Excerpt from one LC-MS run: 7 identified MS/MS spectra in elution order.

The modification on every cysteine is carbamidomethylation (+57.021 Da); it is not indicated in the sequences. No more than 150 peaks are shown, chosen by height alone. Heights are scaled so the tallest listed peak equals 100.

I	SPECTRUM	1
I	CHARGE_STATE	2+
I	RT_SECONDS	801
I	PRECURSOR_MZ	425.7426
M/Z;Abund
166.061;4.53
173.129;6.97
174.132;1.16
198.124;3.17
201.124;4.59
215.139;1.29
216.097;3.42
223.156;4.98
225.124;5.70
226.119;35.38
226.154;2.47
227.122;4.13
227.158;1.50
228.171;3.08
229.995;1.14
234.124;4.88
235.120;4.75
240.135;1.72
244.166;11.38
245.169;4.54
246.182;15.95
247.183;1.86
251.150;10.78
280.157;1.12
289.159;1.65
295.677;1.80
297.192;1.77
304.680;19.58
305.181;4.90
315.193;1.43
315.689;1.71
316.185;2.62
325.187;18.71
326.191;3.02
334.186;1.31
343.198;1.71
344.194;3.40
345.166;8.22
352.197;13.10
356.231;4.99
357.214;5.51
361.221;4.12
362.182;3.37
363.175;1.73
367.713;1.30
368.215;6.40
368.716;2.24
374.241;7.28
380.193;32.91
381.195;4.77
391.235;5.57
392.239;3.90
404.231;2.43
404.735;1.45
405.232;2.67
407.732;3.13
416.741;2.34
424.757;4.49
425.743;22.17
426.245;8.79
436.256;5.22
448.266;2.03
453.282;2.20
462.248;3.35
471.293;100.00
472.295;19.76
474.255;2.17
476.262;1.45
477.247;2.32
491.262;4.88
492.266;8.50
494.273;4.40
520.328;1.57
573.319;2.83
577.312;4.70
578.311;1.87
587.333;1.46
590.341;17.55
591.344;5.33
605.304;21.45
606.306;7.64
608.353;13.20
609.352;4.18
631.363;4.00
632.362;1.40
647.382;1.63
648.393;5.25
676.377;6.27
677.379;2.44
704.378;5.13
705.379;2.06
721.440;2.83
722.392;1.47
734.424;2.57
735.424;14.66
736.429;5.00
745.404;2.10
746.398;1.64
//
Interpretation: (ac)-SLHPQVK
Probability: 0.99
Chemical formula: C38H63N11O11; Backbone bonds with an ion: 6 of 6; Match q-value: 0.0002; Neutral mass: 849.471 Da
Matched peaks:
198.124: internal-PQ-CO
215.139: a2
223.156: internal-LH-CO
225.124: b2-H2O
226.119: internal-PQ
227.122: internal-PQ M+1
228.171: y2-H2O
235.120: internal-HP
246.182: y2
247.183: y2 M+1
251.150: internal-LH
304.680: y5++
305.181: y5++ M+1
325.187: internal-PQV
326.191: internal-PQV M+1
352.197: a3
356.231: y3-H2O
357.214: y3-NH3
361.221: y6++
362.182: b3-H2O
374.241: y3
380.193: b3
381.195: b3 M+1
416.741: precursor-H2O++
425.743: precursor++
426.245: precursor++ M+1
453.282: y4-H2O
462.248: internal-HPQV
471.293: y4
472.295: y4 M+1
476.262: internal-LHPQ
477.247: b4
577.312: a5
578.311: a5 M+1
605.304: b5
606.306: b5 M+1
608.353: y5
609.352: y5 M+1
676.377: a6
677.379: a6 M+1
704.378: b6
705.379: b6 M+1
721.440: y6

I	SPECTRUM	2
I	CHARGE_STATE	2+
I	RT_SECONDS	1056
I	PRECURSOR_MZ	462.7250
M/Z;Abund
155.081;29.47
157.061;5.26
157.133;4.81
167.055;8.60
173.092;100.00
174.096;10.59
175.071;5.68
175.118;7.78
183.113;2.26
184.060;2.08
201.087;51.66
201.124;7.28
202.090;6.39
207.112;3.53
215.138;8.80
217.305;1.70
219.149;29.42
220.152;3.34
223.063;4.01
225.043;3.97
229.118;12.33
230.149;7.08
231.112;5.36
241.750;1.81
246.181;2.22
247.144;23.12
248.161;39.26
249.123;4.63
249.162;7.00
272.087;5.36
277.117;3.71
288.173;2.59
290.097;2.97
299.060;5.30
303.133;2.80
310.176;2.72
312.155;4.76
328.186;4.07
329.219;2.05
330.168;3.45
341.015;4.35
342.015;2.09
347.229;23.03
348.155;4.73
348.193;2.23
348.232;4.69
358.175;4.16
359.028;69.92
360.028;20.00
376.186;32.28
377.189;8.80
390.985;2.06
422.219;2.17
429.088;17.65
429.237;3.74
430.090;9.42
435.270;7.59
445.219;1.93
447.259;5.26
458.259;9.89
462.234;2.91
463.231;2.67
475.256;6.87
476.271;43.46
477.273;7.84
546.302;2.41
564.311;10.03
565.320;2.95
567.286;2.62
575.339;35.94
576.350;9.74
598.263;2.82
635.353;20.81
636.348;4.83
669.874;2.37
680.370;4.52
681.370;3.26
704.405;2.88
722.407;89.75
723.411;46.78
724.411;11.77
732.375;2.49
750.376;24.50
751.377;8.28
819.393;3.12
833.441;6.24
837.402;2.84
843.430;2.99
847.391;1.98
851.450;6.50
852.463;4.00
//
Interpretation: SSDAEFLR
Probability: 0.90
Chemical formula: C39H61N11O15; Backbone bonds with an ion: 6 of 7; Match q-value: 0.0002; Neutral mass: 923.435 Da
Matched peaks:
157.061: b2-H2O
175.071: b2
175.118: y1
272.087: b3-H2O
290.097: b3
435.270: y3
546.302: y4-H2O
564.311: y4
565.320: y4 M+1
635.353: y5
750.376: y6
751.377: y6 M+1
819.393: y7-H2O
837.402: y7

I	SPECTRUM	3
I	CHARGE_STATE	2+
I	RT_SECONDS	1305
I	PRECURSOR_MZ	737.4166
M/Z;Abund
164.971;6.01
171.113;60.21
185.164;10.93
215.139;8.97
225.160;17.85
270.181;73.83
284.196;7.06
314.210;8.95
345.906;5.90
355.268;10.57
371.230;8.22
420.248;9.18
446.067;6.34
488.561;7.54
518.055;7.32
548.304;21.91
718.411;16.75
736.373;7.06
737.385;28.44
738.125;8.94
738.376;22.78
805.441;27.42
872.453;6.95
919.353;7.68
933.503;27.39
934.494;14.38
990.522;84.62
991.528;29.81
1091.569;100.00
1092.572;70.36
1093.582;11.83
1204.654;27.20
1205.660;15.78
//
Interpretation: VAVITGGASGIGATTAK
Probability: 0.99
Chemical formula: C63H112N18O22; Backbone bonds with an ion: 9 of 16; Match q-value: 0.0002; Neutral mass: 1472.819 Da
Matched peaks:
171.113: b2
215.139: internal-IT
270.181: b3
284.196: internal-AVI
314.210: internal-VIT
371.230: internal-VITG
420.248: y4
548.304: y6
718.411: y8
805.441: y9
933.503: y11
990.522: y12
991.528: y12 M+1
1091.569: y13
1092.572: y13 M+1
1093.582: y13 M+2
1204.654: y14
1205.660: y14 M+1

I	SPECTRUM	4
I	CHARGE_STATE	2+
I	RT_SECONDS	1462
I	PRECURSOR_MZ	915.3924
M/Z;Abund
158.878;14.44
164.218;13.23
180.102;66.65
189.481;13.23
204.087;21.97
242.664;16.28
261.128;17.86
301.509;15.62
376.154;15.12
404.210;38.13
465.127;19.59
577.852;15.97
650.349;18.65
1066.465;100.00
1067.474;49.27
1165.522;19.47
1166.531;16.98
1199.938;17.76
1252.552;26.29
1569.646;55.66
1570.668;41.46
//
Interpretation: IM(ox)DSDSVGEDDFVGEAK
Probability: 0.90
Chemical formula: C75H116N18O33S; Backbone bonds with an ion: 7 of 16; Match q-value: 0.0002; Neutral mass: 1828.770 Da
Matched peaks:
261.128: b2
376.154: b3
404.210: y4
465.127: internal-M(ox)DSD
650.349: y6
1066.465: y10
1067.474: y10 M+1
1165.522: y11
1166.531: y11 M+1
1252.552: y12
1569.646: y15

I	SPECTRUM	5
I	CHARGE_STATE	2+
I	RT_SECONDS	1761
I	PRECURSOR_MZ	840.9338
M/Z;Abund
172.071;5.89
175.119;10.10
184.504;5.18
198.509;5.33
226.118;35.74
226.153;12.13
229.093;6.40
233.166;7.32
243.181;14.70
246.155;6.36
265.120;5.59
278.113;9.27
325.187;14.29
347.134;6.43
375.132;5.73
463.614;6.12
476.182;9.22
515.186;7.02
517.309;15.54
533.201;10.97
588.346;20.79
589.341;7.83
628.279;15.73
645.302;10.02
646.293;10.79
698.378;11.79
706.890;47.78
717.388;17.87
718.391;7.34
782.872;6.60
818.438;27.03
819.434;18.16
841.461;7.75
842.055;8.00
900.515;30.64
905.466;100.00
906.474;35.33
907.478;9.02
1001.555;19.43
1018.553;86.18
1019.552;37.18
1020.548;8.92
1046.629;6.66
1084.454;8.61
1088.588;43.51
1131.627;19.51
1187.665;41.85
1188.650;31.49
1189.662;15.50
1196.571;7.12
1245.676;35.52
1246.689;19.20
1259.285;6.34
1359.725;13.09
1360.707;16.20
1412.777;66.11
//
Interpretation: GTYNGGLLSTEAGTIAR
Probability: 0.98
Chemical formula: C71H117N21O26; Backbone bonds with an ion: 12 of 16; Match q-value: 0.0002; Neutral mass: 1679.853 Da
Matched peaks:
172.071: internal-NG
175.119: y1
229.093: internal-NGG
246.155: y2
265.120: internal-TY
278.113: internal-YN
476.182: b5-NH3
517.309: y5
533.201: b6-NH3
588.346: y6
645.302: b7-H2O
717.388: y7
718.391: y7 M+1
818.438: y8
819.434: y8 M+1
905.466: y9
906.474: y9 M+1
907.478: y9 M+2
1018.553: y10
1019.552: y10 M+1
1020.548: y10 M+2
1131.627: y11
1188.650: y12
1189.662: y12 M+1
1245.676: y13
1246.689: y13 M+1
1359.725: y14

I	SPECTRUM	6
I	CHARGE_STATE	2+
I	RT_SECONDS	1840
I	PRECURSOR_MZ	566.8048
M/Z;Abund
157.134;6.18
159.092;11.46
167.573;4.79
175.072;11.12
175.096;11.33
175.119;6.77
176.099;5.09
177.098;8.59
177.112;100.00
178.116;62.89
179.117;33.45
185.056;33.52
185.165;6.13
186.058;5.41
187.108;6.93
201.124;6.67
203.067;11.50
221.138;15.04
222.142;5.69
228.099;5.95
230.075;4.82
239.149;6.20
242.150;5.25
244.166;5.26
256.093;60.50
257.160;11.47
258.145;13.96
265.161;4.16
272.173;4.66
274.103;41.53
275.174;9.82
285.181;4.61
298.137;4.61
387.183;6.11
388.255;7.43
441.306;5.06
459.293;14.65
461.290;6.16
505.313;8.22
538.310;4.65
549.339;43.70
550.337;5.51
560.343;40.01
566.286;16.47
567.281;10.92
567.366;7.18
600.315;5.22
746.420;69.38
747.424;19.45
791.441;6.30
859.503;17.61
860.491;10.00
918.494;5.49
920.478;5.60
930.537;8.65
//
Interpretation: DSALWTAIQK
Probability: 0.99
Chemical formula: C51H81N13O16; Backbone bonds with an ion: 7 of 9; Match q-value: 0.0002; Neutral mass: 1131.595 Da
Matched peaks:
159.092: imm W
175.072: a2
185.056: b2-H2O
186.058: b2-H2O M+1
203.067: b2
242.150: internal-IQ
256.093: b3-H2O
257.160: y2-H2O
258.145: y2-NH3
274.103: b3
275.174: y2
387.183: b4
388.255: y3
459.293: y4
560.343: y5
746.420: y6
747.424: y6 M+1
859.503: y7
930.537: y8

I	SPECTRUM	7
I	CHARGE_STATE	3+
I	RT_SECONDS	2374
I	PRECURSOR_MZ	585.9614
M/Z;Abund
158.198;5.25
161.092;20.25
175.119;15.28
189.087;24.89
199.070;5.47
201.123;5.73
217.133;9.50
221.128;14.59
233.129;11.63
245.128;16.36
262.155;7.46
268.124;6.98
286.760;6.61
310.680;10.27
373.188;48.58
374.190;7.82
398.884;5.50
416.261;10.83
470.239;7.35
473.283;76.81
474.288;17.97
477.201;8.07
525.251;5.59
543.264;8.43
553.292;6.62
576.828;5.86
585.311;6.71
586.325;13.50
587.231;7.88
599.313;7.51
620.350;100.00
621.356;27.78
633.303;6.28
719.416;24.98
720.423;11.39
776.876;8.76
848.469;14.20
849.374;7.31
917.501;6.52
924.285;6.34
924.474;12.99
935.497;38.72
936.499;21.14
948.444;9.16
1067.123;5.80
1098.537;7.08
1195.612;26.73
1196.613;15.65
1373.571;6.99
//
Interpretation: STPFQPYSEVFGLQR
Probability: 0.99
Chemical formula: C81H118N20O24; Backbone bonds with an ion: 9 of 14; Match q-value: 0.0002; Neutral mass: 1754.862 Da
Matched peaks:
161.092: a2
175.119: y1
189.087: b2
217.133: internal-PF-CO
245.128: internal-PF
310.680: y5++
373.188: internal-PFQ
374.190: internal-PFQ M+1
416.261: y3
470.239: internal-PFQP
473.283: y4
474.288: y4 M+1
477.201: internal-PYSE
620.350: y5
621.356: y5 M+1
633.303: internal-PFQPY
719.416: y6
720.423: y6 M+1
848.469: y7
935.497: y8
936.499: y8 M+1
1195.612: y10
1196.613: y10 M+1

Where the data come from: Sample source (organism): Nicotiana benthamiana. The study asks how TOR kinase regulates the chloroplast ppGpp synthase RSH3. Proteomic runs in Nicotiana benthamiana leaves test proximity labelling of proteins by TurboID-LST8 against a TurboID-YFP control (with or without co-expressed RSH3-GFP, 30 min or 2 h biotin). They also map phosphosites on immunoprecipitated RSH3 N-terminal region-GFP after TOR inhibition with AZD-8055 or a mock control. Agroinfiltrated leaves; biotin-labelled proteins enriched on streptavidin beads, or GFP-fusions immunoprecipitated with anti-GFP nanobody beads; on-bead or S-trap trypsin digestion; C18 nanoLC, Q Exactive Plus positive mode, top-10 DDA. Recorded for this sample: material: leaf; treatment: biotin labelling; extract: streptavidin enrichment of biotinylated proteins. Digestion: trypsin. Fragment ions were generated by HCD.